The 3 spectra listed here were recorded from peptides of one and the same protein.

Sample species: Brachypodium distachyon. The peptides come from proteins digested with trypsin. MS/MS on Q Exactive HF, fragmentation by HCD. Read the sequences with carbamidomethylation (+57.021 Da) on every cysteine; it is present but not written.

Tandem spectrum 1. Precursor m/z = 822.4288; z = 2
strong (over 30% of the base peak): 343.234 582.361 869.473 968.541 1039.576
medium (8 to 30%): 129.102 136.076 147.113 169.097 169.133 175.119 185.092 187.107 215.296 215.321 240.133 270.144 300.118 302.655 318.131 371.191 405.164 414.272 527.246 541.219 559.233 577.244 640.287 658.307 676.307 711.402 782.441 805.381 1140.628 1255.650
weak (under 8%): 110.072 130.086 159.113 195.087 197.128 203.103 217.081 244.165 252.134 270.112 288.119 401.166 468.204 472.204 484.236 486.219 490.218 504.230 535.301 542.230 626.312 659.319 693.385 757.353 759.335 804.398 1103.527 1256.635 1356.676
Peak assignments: 147.113 y1 | 343.234 y3 | 414.272 y4 | 582.361 y6 | 711.402 y7 | 782.441 y8 | 869.473 y9 | 968.541 y10 | 1039.576 y11 | 1140.628 y12 | 1255.650 y13 | 187.107 b2 | 504.230 b5 | 676.307 b7 | 129.102 y1-H2O | 130.086 y1-NH3 | 169.097 b2-H2O | 270.144 b3-H2O | 371.191 b4-H2O | 486.219 b5-H2O | 658.307 b7-H2O | 159.113 a2 | 169.133 internal-PV-CO | 185.092 internal-TT-H2O | 197.128 internal-PV | 203.103 internal-TT | 217.081 internal-TD | 240.133 internal-PAA | 288.119 internal-DTA | 300.118 internal-TTD-H2O | 318.131 internal-TTD | 405.164 internal-STTD
Peptide candidates:
- VSTTDTAVSAEPAAPVK, probability 0.99

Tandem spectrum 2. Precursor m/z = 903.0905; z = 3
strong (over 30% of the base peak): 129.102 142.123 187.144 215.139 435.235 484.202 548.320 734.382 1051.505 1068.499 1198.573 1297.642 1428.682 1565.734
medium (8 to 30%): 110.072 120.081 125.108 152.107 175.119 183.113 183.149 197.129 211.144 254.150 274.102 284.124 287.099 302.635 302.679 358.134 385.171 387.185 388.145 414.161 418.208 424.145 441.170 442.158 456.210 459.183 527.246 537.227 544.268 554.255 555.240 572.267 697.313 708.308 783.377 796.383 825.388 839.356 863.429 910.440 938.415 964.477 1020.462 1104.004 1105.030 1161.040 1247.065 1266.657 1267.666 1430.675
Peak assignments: 175.119 y1 | 435.235 y3 | 548.320 y4 | 734.382 y6 | 863.429 y7 | 964.477 y8 | 1051.505 y9 | 1198.573 y10 | 1297.642 y11 | 1428.682 y12 | 1565.734 y13 | 783.377 y13++ | 1068.499 y18++ | 1104.004 y19++ | 1161.040 y20++ | 1247.065 y22++ | 215.139 b2 | 387.185 b4 | 572.267 b6 | 418.208 y3-NH3 | 197.129 b2-H2O | 254.150 b3-H2O | 484.202 b5-NH3 | 554.255 b6-H2O | 555.240 b6-NH3 | 938.415 b10-H2O | 187.144 a2 | 544.268 a6 | 183.149 internal-IP-CO | 211.144 internal-IP | 274.102 internal-TGD | 284.124 internal-PGE | 287.099 internal-GDN | 358.134 internal-GDNA | 385.171 internal-PGET | 388.145 internal-TGDN | 708.308 internal-PGETWH | 110.072 imm(H) | 120.081 imm(F)
Peptide candidates:
- LTGDNAPGETWHMVFSTEGEIPYR, probability 0.99

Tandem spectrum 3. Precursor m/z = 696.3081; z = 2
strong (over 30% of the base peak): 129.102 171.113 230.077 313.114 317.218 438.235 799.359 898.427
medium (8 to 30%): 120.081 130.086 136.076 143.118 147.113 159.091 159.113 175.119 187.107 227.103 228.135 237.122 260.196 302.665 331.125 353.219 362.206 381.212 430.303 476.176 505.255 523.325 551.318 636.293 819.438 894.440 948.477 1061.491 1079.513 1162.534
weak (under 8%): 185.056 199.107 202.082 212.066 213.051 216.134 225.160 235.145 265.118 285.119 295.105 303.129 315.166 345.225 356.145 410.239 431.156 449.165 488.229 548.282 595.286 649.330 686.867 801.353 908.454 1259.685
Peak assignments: 175.119 y1 | 345.225 y3 | 505.255 y4 | 636.293 y5 | 799.359 y6 | 898.427 y7 | 1061.491 y8 | 1162.534 y9 | 230.077 b2 | 331.125 b3 | 488.229 y4-NH3 | 212.066 b2-H2O | 213.051 b2-NH3 | 313.114 b3-H2O | 476.176 b4-H2O | 202.082 a2 | 303.129 a3 | 136.076 imm(Y)
Peptide candidates:
- DNTYVYMCGLR, probability 0.99

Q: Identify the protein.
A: Ferredoxin--NADP reductase, chloroplastic (LOC100824314, I1HW30).

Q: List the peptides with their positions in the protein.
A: VSTTDTAVSAEPAAPVK (43-59), LTGDNAPGETWHMVFSTEGEIPYR (92-115), DNTYVYMCGLR (309-319).

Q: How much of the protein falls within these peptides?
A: Coverage by residue: 52 of 358 (15%).